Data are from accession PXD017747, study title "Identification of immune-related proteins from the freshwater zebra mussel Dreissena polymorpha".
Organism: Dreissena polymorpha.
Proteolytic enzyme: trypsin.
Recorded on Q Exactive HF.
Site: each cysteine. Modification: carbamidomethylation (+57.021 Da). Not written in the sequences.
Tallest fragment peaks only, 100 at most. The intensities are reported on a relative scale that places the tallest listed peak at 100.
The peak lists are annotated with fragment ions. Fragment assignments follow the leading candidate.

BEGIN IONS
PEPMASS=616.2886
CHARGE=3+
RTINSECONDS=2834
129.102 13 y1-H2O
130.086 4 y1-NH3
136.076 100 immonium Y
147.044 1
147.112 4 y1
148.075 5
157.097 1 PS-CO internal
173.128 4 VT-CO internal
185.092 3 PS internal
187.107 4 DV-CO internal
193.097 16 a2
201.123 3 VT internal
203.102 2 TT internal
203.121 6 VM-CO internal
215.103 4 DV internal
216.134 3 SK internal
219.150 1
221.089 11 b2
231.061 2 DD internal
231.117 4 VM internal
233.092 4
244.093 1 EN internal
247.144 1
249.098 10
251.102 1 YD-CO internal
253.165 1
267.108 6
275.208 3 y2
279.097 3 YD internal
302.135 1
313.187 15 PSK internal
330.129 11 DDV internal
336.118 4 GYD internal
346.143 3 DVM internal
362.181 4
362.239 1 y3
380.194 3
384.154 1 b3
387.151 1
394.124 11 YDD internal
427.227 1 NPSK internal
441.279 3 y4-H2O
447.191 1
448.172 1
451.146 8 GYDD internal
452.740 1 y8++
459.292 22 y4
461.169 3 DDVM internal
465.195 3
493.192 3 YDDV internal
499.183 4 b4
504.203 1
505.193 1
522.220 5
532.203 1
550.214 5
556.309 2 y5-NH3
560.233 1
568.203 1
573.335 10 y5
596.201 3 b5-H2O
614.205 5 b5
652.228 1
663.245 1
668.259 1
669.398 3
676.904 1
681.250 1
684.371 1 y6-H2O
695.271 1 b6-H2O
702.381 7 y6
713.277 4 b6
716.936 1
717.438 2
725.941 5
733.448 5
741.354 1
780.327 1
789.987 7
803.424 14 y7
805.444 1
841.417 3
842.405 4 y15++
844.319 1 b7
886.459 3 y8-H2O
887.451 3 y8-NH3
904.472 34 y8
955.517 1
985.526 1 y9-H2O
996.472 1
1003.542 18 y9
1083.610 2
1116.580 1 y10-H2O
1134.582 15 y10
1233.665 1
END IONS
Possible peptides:
1) YGYDDVMVTTENPSKK, 0.99
Monoisotopic mass: 1845.8455 Da; Matched intensity: 80%; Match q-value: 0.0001; Protein: Vitellogenin domain-containing protein (DPMN_192633, A0A9D4BFA6); Location: 963-978; Measured neutral mass: 1845.844 Da